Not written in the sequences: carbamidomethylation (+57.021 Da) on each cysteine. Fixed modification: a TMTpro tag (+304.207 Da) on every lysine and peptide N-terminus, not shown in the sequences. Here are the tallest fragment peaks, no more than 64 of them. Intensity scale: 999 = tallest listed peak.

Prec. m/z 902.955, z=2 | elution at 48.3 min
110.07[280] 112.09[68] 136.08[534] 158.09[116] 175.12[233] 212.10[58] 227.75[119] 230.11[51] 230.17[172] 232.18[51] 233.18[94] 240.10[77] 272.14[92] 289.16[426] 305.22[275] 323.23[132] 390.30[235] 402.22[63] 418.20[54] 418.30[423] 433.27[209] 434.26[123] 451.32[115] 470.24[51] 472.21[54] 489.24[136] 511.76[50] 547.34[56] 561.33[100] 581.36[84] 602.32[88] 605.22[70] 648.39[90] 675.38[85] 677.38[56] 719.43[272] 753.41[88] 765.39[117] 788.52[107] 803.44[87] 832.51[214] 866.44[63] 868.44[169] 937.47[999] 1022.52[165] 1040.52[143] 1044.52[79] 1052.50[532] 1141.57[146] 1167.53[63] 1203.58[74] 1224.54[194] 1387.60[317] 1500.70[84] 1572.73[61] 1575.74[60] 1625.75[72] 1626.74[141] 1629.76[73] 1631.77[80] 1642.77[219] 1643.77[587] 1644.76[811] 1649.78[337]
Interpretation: LYGDDATYLAEGGR, 0.99
Mods: only the fixed ones | Calculated monoisotopic mass: 1803.8964 Da | Matched intensity: 51% | Bonds covered: 12 of 13 | Organism: Homo sapiens
Annotated peaks: 175.12 y1, 289.16 y3, 418.20 y4, 489.24 y5, 602.32 y6, 765.39 y7, 866.44 y8, 937.47 y9, 1052.50 y10, 1167.53 y11, 1224.54 y12, 1387.60 y13, 418.30 b1, 581.36 b2, 753.41 b4, 868.44 b5, 1040.52 b7, 1203.58 b8, 158.09 y1-NH3, 272.14 y3-NH3, 472.21 y5-NH3, 1022.52 b7-H2O, 390.30 a1, 112.09 Imm-R-NH3, 136.08 Imm-Y, 305.22 whole tag

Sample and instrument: Origin (species): Homo sapiens. The protease here was trypsin. For these spectra the fragmentation method was HCD.